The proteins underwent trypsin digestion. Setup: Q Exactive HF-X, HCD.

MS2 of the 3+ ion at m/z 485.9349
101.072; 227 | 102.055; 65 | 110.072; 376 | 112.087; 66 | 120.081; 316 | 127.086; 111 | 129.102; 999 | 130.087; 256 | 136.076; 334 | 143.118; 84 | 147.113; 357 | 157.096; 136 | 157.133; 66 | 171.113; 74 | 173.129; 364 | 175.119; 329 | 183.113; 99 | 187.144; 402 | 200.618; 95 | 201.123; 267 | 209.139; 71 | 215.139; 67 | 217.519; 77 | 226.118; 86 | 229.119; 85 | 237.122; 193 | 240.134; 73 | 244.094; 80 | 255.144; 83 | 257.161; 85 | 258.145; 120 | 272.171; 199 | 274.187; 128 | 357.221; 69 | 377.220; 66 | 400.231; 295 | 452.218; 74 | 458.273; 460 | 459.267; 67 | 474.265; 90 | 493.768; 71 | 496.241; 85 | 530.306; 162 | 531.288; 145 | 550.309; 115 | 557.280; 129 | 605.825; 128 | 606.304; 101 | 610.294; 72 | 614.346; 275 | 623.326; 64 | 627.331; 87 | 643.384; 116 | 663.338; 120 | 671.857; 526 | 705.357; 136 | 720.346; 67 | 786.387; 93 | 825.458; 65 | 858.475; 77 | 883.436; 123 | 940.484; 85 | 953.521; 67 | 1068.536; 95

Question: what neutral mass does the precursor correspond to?
1454.783 Da [(m/z − 1.00728) × 3].

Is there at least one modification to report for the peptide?
None.

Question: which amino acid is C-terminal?
Lysine, written K.

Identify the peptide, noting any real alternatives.
- IDQLNRELAQQK [near certain]

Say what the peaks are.
Q immonium (101.07) | E immonium (102.06) | R-17 immonium (112.09) | y1-18 (129.10) | y1-17 (130.09) | y1 (147.11) | a2 (201.12) | b2 (229.12) | y2-18 (257.16) | y2-17 (258.15) | y4 (474.27) | y8^2 (493.77) | y9^2 (550.31) | y10-17^2 (605.83) | y10^2 (614.35) | y11-17^2 (663.34) | y11^2 (671.86)

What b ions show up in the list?
b2.

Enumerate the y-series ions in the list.
y1, y4, y8, y9, y10 and y11.

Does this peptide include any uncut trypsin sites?
Yes: after R6 (1 in all).